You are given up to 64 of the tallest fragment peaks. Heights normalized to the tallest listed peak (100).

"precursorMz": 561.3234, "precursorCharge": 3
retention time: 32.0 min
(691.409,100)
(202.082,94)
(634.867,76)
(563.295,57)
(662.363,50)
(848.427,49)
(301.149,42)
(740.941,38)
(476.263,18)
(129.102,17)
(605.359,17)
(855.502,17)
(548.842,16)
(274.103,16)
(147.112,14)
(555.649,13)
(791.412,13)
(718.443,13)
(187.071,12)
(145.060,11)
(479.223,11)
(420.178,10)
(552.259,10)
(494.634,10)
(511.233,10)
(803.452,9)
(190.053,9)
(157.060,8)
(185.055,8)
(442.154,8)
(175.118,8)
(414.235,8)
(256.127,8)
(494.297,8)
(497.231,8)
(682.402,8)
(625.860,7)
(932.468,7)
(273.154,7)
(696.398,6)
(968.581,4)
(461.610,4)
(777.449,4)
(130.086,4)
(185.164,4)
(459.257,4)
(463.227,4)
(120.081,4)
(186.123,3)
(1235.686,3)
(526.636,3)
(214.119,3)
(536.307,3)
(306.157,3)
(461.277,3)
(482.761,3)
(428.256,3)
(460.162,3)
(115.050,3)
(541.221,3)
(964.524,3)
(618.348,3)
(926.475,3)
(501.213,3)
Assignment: SNVLGDKLHIKGSSVK (99%)
Modified residues: none | Molecular formula: C73H128N22O23 | Error: -2.3 ppm | Share of listed intensity explained: 60% | Bond coverage: 9 of 15 | Source protein: Myeloid leukemia factor 1 (MLF1, P58340) | Location: 249-264 | Neutral mass: 1680.948 Da | Order not shown by the fragments: S1-N2, G5-D6, K11-V15
Annotation:
(691.409,100) "y13++"
(202.082,94) "b2"
(634.867,76) "y12++"
(563.295,57) "unknown"
(662.363,50) "unknown"
(848.427,49) "unknown"
(301.149,42) "b3"
(740.941,38) "y14++"
(476.263,18) "unknown"
(129.102,17) "y1-H2O"
(605.359,17) "y6"
(855.502,17) "y8"
(548.842,16) "y10++"
(274.103,16) "unknown"
(147.112,14) "y1"
(555.649,13) "prec-NH3+++"
(791.412,13) "unknown"
(718.443,13) "y7"
(187.071,12) "unknown"
(145.060,11) "GS internal"
(479.223,11) "unknown"
(420.178,10) "unknown"
(552.259,10) "unknown"
(494.634,10) "y14+++ 13C"
(511.233,10) "unknown"
(803.452,9) "unknown"
(190.053,9) "unknown"
(157.060,8) "unknown"
(185.055,8) "b2-NH3"
(442.154,8) "unknown"
(175.118,8) "unknown"
(414.235,8) "b4"
(256.127,8) "unknown"
(494.297,8) "y14+++"
(497.231,8) "unknown"
(682.402,8) "y13-H2O++"
(625.860,7) "y12-H2O++"
(932.468,7) "unknown"
(273.154,7) "a3"
(696.398,6) "unknown"
(968.581,4) "y9"
(461.610,4) "y13+++ 13C"
(777.449,4) "unknown"
(130.086,4) "y1-NH3"
(185.164,4) "unknown"
(459.257,4) "y5-H2O"
(463.227,4) "unknown"
(120.081,4) "unknown"
(186.123,3) "KG internal"
(1235.686,3) "unknown"
(526.636,3) "unknown"
(214.119,3) "NV internal"
(536.307,3) "unknown"
(306.157,3) "unknown"
(461.277,3) "y13+++"
(482.761,3) "b9++"
(428.256,3) "y8++"
(460.162,3) "unknown"
(115.050,3) "unknown"
(541.221,3) "unknown"
(964.524,3) "b9"
(618.348,3) "unknown"
(926.475,3) "unknown"
(501.213,3) "unknown"

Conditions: The specimen is from Homo sapiens. Digestion was done with trypsin. How were the ions fragmented? By HCD.